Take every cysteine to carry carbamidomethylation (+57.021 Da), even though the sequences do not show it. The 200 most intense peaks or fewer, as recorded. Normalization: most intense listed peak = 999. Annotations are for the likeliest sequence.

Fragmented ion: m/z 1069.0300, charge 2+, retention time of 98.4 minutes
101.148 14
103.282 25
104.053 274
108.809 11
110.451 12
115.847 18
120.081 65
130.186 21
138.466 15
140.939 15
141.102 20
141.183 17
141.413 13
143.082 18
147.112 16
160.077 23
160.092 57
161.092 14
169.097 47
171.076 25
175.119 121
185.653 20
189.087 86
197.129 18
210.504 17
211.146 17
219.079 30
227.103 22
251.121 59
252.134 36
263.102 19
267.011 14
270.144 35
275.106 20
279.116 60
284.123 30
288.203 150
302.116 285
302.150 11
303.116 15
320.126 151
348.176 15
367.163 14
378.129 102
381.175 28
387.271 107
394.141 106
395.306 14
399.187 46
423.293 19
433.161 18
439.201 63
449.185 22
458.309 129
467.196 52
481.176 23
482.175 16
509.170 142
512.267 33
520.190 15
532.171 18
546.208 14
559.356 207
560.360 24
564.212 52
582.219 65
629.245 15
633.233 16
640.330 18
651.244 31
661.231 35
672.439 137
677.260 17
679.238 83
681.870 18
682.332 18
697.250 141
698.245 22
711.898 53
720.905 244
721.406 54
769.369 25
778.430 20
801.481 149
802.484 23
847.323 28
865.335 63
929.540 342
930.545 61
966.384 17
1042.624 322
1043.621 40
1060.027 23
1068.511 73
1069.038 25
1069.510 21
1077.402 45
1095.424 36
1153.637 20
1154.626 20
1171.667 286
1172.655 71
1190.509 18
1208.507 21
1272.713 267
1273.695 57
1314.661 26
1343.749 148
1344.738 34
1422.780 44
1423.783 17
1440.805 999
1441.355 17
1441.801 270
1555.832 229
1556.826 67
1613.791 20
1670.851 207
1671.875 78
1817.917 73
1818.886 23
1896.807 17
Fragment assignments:
ion	m/z
y1+	175.119
y2+	288.203
y3+	387.271
y4+	458.309
y5+	559.356
y6+	672.439
y7+	801.481
y8+	929.540
y9+	1042.624
y10+	1171.667
y11+	1272.713
y12+	1343.749
y13+	1440.805
y13++	720.905
y14+	1555.832
y15+	1670.851
y16+	1817.917
b2+	189.087
b3+	320.126
b4+	467.196
b5+	582.219
b6+	697.250
b8+	865.335
b9+	966.384
b10+	1095.424
b11+	1208.507
y13-H2O+	1422.780
y13-H2O++	711.898
b2-H2O+	171.076
b3-H2O+	302.116
b4-H2O+	449.185
b5-H2O+	564.212
b6-H2O+	679.238
b8-H2O+	847.323
b11-H2O+	1190.509
a2+	161.092
a4+	439.201
precursor-H2O++	1060.027
PA-CO internal	141.102
PA internal	169.097
SM internal	219.079
MF-CO internal	251.121
PAT-H2O internal	252.134
FD internal	263.102
PAT internal	270.144
MF internal	279.116
DPA internal	284.123
FDD internal	378.129
MFD internal	394.141
PATE internal	399.187
SMFD internal	481.176
MFDD internal	509.170
PATEI internal	512.267
PATEIQ internal	640.330
imm(M)	104.053
imm(F)	120.081
y5+ isotope	560.360
y13++ isotope	721.406
y7+ isotope	802.484
y8+ isotope	930.545
y9+ isotope	1043.621
y13-H2O+ isotope	1423.783
y13+ isotope	1441.801
y14+ isotope	1556.826
Potential peptides:
1. TSMFDDPATEIQELTAVIR [almost certain]
Modifications: none
Theoretical neutral mass: 2136.0409 Da
Precursor neutral mass: 2136.045 Da
Stretches of unproven order: T1-S2

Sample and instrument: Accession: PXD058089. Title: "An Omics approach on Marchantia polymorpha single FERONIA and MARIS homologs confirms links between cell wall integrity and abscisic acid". Sample: Marchantia polymorpha. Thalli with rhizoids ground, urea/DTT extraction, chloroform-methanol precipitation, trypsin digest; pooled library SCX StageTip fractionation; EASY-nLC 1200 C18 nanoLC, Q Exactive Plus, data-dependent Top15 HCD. Digestion protease: trypsin. Instrument: Q Exactive Plus (fragmentation by HCD).